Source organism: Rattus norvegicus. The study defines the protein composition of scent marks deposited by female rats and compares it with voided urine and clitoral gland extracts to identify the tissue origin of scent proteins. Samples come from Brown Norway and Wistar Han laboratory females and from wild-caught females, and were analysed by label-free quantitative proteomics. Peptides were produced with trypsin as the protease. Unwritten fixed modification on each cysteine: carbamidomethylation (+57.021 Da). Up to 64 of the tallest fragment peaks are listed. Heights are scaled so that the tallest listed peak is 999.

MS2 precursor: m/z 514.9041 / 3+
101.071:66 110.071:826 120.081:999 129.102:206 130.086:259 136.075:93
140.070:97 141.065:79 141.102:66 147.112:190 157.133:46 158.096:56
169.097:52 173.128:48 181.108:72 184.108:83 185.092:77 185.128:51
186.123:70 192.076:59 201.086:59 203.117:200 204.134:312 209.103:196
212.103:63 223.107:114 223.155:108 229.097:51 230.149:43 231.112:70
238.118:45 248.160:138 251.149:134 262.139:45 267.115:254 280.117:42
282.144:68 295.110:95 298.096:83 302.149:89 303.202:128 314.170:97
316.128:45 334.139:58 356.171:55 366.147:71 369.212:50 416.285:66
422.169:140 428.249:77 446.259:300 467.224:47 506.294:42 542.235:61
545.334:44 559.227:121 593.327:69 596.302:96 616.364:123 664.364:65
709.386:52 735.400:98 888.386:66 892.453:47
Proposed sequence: [Formyl]-GTFAHLSELHCDK (65%)
Observed mass: 1541.690 Da
Fragment ions: y1 at 147.112, y2 at 262.139, y3 at 422.169, y4 at 559.227, y4^2+ at 280.117, y7 at 888.386, b3 at 334.139, b5 at 542.235, y1-H2O at 129.102, y1-NH3 at 130.086, b3-H2O at 316.128, internal-FAH at 356.171, internal-HLSE at 467.224, imm H at 110.071, imm F at 120.081